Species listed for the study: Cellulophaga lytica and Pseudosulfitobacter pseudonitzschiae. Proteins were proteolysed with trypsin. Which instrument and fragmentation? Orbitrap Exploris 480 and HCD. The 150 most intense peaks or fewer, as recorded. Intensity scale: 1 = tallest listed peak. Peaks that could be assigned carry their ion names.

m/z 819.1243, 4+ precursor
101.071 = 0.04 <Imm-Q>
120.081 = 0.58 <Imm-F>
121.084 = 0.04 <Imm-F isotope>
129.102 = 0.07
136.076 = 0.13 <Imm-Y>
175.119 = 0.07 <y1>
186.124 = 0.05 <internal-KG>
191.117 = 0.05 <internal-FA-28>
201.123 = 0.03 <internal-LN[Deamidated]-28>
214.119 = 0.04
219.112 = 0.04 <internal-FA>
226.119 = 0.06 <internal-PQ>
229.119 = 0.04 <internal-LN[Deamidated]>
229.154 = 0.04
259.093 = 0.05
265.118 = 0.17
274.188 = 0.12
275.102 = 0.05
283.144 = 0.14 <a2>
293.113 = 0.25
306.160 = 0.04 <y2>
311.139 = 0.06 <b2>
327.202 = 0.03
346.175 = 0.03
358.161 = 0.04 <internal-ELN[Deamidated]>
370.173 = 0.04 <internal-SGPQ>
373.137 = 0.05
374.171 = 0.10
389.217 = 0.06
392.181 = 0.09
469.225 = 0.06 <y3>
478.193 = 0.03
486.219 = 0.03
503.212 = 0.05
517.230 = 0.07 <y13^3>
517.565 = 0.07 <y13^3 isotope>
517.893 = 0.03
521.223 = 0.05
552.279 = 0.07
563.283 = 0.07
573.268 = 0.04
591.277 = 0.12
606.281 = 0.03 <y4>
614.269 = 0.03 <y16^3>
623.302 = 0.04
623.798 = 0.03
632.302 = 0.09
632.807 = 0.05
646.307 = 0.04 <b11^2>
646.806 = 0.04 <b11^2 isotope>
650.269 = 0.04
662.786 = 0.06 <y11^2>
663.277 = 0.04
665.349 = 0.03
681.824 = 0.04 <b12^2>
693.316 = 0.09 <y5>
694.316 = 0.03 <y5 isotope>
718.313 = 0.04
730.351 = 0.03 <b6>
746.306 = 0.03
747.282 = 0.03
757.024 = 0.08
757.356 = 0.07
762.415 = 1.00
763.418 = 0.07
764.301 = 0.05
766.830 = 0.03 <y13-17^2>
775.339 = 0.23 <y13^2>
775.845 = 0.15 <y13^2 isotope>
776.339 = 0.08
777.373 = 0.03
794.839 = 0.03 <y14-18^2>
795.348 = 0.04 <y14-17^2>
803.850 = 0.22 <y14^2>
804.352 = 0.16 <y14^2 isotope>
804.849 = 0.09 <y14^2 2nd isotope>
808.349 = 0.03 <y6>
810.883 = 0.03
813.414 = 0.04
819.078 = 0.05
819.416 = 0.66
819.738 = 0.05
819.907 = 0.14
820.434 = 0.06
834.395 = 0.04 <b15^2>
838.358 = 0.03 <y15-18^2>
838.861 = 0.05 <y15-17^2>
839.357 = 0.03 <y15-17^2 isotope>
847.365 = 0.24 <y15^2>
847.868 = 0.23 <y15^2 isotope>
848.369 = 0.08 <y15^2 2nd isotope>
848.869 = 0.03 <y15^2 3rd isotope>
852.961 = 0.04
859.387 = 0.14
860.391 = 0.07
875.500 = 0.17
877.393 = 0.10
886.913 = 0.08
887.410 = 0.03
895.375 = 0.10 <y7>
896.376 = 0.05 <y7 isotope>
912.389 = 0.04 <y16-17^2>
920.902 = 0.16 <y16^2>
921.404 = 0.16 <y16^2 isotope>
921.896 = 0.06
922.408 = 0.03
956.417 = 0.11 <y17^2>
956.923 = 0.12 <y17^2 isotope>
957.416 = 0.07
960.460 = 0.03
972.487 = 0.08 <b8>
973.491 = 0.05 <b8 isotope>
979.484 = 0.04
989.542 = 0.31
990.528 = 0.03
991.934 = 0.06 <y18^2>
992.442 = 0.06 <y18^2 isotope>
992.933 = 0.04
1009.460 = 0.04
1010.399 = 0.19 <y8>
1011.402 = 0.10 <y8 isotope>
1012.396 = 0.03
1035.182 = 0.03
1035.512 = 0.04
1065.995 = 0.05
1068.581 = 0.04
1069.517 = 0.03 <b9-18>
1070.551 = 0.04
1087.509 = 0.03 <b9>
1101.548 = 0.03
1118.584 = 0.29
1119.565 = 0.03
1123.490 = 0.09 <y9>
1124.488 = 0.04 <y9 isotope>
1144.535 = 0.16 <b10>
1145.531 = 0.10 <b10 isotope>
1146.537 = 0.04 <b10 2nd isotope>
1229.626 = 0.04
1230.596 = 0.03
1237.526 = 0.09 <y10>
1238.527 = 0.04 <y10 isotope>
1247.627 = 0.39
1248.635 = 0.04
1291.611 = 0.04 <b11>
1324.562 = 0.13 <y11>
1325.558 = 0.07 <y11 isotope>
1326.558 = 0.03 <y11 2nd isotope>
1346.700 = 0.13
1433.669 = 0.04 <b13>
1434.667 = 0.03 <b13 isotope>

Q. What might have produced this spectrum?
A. FYYKGAELN[Deamidated]GFAAFSGPQSNIDSDSHYMR (confidence 0.98)

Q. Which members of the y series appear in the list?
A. y1, y2, y3, y4, y5, y6, y7, y8, y9, y10, y11, y13, y14, y15, y16, y17 and y18.